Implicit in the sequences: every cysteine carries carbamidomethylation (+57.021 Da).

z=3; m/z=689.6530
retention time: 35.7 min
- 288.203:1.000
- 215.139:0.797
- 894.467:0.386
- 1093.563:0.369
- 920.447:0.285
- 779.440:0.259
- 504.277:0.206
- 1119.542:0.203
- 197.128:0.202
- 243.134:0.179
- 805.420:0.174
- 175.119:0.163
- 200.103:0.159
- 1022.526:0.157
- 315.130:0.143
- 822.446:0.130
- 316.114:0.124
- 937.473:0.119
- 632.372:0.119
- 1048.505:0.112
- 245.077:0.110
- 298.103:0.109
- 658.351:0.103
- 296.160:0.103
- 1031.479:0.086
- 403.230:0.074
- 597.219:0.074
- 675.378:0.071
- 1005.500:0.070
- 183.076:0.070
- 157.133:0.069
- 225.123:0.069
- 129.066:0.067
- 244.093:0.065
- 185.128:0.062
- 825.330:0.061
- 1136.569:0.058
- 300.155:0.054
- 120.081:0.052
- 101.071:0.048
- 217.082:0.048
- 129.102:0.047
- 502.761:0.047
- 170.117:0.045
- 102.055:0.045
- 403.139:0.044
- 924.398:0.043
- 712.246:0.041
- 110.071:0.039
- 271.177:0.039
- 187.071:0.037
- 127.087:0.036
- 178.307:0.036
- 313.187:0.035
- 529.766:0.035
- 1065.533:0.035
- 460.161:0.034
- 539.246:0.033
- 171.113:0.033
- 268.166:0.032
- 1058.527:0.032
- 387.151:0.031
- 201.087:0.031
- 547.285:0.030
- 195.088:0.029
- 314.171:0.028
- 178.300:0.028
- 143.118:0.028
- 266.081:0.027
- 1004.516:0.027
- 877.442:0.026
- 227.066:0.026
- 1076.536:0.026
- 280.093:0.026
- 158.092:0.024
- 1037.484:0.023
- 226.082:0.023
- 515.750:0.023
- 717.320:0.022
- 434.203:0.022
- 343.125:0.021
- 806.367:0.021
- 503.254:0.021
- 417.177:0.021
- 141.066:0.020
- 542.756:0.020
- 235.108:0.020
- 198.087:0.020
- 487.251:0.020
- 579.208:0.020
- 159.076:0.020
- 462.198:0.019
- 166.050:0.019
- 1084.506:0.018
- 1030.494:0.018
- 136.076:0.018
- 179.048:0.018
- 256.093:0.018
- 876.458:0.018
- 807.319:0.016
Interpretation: LADEAVASGSELVLDHGHSC
P(correct): 90%
Formula: C85H135N25O33S
Matched intensity: 8%
Backbone bonds with an ion: 11 of 19
Measured neutral mass: 2065.937 Da
Residues the ladder does not order: L1-A2, E4-E11
Annotated peaks: y1 = 179.048, y2 = 266.081, y3 = 403.139, y4 = 460.161, y5 = 597.219, y6 = 712.246, y7 = 825.330, y8 = 924.398, y9 = 1037.484, b2 = 185.128, b3 = 300.155, y5-H2O = 579.208, y7-H2O = 807.319, a2 = 157.133, E immonium = 102.055, H immonium = 110.071

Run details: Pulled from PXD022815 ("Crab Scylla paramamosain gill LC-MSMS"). organism=Scylla paramamosain. The peptides come from proteins digested with trypsin. MS2 spectra: HCD, acquired on Orbitrap Fusion Lumos.